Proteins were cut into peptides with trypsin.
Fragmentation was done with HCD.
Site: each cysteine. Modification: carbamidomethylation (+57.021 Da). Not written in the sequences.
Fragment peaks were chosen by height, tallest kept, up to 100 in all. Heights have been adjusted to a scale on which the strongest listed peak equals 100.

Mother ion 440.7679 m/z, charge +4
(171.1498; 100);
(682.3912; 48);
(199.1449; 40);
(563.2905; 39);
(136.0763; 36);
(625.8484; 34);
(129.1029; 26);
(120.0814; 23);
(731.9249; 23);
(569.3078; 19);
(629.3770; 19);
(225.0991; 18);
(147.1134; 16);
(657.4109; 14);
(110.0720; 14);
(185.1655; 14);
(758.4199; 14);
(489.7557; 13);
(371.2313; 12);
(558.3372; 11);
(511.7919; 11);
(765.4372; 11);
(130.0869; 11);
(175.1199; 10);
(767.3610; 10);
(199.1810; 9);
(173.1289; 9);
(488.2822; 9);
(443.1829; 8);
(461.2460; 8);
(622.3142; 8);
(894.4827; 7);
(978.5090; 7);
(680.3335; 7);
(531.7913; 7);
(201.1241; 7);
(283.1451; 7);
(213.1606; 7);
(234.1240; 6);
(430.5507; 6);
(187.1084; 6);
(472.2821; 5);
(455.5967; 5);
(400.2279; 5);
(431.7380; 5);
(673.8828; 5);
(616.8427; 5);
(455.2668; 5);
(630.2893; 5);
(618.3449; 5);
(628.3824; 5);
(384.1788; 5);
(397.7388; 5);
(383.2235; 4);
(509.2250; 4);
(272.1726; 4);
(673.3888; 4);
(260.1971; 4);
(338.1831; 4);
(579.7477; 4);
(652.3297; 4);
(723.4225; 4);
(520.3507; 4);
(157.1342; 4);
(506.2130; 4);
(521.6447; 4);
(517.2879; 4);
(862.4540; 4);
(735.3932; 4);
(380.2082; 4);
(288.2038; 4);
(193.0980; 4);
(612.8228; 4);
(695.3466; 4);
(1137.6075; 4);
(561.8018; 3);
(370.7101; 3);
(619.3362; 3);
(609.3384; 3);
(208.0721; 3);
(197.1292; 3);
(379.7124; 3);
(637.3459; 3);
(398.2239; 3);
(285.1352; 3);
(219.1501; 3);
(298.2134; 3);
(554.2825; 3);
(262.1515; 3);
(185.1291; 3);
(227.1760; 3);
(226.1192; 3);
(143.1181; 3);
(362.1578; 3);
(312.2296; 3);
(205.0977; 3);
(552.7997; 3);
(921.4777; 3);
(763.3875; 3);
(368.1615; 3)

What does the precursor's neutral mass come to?
1759.042 Da, i.e. (m/z − 1.00728) × 4.

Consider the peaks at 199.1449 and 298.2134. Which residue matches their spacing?
Gap of 99.0685 observed, consistent with residue mass 99.0684 for valine (V).

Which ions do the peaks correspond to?
- 147.1134: y1 +K
- 472.2821: y4 +PVE
- 628.3824: y5 +R
- 765.4372: y6 +H
- 383.2235: y6^2+
- 894.4827: y7 +E
- 511.7919: y8^2+ +K
- 1137.6075: y9 +D
- 569.3078: y9^2+
- 625.8484: y10^2+ +L
- 682.3912: y11^2+ +I
- 455.2668: y11^3+
- 731.9249: y12^2+ +V
- 488.2822: y12^3+
- 199.1449: b2 +VV
- 298.2134: b3 +V
- 129.1029: y1-H2O
- 130.0869: y1-NH3
- 616.8427: y10-H2O^2+
- 673.3888: y11-H2O^2+
- 673.8828: y11-NH3^2+
- 171.1498: a2
- 185.1655: VI-CO internal
- 197.1292: PV internal
- 199.1810: IL-CO internal
- 213.1606: VI internal
- 227.1760: IL internal
- 312.2296: VVI internal
- 110.0720: imm. H
- 455.5967: y11^3+ isotope

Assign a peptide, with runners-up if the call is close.
VVVVILDKEHRPVEK
Assignment confidence: almost certain, 99%

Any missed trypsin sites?
Total missed: 1 (after K8).